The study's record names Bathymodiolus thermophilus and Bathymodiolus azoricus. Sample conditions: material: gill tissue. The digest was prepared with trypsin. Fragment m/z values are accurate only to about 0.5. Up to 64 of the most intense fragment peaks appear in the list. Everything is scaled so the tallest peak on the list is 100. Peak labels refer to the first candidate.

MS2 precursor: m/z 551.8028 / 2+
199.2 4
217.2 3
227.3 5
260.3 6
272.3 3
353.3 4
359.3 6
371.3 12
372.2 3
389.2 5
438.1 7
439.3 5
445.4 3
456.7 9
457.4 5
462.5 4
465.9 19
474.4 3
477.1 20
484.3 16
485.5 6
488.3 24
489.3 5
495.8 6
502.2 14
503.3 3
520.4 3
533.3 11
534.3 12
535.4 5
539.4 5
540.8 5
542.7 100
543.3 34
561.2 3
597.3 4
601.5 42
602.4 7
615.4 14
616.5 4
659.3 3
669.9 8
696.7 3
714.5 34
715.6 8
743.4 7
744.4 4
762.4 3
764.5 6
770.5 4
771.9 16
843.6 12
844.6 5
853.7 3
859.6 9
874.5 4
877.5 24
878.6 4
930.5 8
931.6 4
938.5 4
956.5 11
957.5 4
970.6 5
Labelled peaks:
y2 +LK: 260.3
y3 +V: 359.3
y4 +E: 488.3
y5 +I: 601.5
y6 +I: 714.5
y7 +E: 843.6
y8 +S: 930.5
y8(2+): 465.9
b4: 389.2
b5 +I: 502.2
b6 +I: 615.4
b7 +E: 744.4
b9 +VL: 956.5
b4-H2O: 371.3
b5-H2O: 484.3
b6-H2O: 597.3
b9-H2O: 938.5
prec-H2O(2+): 542.7
b4-H2O+i: 372.2
y4+i: 489.3
b5+i: 503.3
y5+i: 602.4
b6+i: 616.5
y6+i: 715.6
y7+i: 844.6
y8+i: 931.6
b9+i: 957.5
Suggested sequence: GDSEIIEVLK (0.99)
Chemical formula: C48H83N11O18 | Precursor mass error: -0.6 ppm | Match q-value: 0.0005 | Precursor neutral mass: 1101.591 Da | Order not fixed by the main ion series: G1-D2